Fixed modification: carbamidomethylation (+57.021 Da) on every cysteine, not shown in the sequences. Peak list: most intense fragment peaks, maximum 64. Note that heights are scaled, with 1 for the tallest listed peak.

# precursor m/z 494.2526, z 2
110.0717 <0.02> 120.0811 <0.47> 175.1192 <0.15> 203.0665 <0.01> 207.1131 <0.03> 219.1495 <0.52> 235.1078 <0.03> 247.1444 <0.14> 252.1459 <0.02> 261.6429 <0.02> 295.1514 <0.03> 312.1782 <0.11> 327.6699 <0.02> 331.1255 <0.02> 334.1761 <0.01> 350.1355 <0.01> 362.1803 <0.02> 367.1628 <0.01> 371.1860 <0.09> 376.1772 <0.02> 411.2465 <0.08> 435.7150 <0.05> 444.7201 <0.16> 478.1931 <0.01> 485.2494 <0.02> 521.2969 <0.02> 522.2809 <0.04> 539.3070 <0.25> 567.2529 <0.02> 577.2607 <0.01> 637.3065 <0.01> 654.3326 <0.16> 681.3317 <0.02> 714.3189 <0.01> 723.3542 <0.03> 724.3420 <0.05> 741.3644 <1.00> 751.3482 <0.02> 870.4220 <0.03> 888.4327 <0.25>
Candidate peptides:
1. VFSDQVHR [90%]
Mods: none | Molecular formula: C43H66N14O13 | Calculated monoisotopic mass: 986.4934 Da | Error: -2.8 ppm | Intensity explained: 97% | Cleavages seen: 7 of 7 | Species: Homo sapiens
What each peak is: 175.1192 -> y1+ +R | 312.1782 -> y2+ +H | 411.2465 -> y3+ +V | 539.3070 -> y4+ +Q | 654.3326 -> y5+ +D | 327.6699 -> y5++ | 741.3644 -> y6+ +S | 371.1860 -> y6++ | 888.4327 -> y7+ +F | 444.7201 -> y7++ | 247.1444 -> b2+ +VF | 334.1761 -> b3+ +S | 577.2607 -> b5+ +DQ | 295.1514 -> y2-NH3+ | 521.2969 -> y4-H2O+ | 522.2809 -> y4-NH3+ | 261.6429 -> y4-NH3++ | 637.3065 -> y5-NH3+ | 723.3542 -> y6-H2O+ | 724.3420 -> y6-NH3+ | 362.1803 -> y6-H2O++ | 870.4220 -> y7-H2O+ | 435.7150 -> y7-H2O++ | 219.1495 -> a2+ | 485.2494 -> parent-H2O++ | 203.0665 -> internal SD | 207.1131 -> internal FS-CO | 235.1078 -> internal FS | 331.1255 -> internal SDQ | 350.1355 -> internal FSD | 478.1931 -> internal FSDQ | 110.0717 -> immonium H | 120.0811 -> immonium F

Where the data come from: The sample was obtained from Homo sapiens. Fragmentation = HCD.